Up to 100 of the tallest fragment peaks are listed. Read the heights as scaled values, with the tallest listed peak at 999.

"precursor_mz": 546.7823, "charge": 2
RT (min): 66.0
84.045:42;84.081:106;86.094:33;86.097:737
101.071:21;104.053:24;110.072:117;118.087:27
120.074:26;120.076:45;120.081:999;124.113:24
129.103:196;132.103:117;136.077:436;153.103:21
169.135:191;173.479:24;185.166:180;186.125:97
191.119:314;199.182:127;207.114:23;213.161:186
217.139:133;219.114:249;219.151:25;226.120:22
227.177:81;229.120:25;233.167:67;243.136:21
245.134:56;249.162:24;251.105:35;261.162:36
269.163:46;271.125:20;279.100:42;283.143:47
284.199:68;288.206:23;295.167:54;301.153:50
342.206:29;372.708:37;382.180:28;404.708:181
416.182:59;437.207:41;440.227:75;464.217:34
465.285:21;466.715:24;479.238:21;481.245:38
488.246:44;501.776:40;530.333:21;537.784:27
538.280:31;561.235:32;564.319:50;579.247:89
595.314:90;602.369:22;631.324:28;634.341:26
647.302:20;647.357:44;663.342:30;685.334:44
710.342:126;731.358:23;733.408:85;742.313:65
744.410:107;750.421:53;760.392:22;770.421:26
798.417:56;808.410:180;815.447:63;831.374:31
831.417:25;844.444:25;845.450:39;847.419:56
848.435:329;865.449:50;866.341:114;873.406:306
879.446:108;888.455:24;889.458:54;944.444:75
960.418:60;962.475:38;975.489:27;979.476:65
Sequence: LMDMRLSQV
Estimated confidence: very strong, 99%
Close rivals: -
Modified residues: none
Precursor error: +3.0 ppm
Explained intensity: 21%
Backbone bonds with an ion: 8 of 8
Protein match: Pre-mRNA-processing factor 6 (PRPF6, O94906)
Location: 250-258
Taxon: Homo sapiens
Observed mass: 1091.550 Da
Stretches of unproven order: none
Ion assignments:
- imm Q-NH3, 84.045
- imm L/I, 86.097
- imm Q, 101.071
- imm M, 104.053
- y1, 118.087
- a2, 217.139
- y2-NH3, 229.120
- b2, 245.134
- b8-H2O(2+), 479.238
- b8(2+), 488.246
- precursor-H2O(2+), 537.784
- precursor-NH3(2+), 538.280
- y5, 602.369
- b5, 647.302
- y6, 733.408
- b6, 760.392
- y7-NH3, 831.417
- b7, 847.419
- y7, 848.435
- b8, 975.489
- y8, 979.476
Likely also present: FAYDGKDYL, 2+, precursor 546.26. Ions: y1 132.103, b2 219.114, y2 295.167, b3 382.180, y5 595.314, y6 710.342, y7 873.406, y8 944.444, b8 960.418

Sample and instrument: Source species: Homo sapiens. Data were acquired on peptides that had not been treated with a protease. Spectra from Orbitrap Fusion, fragmentation method HCD.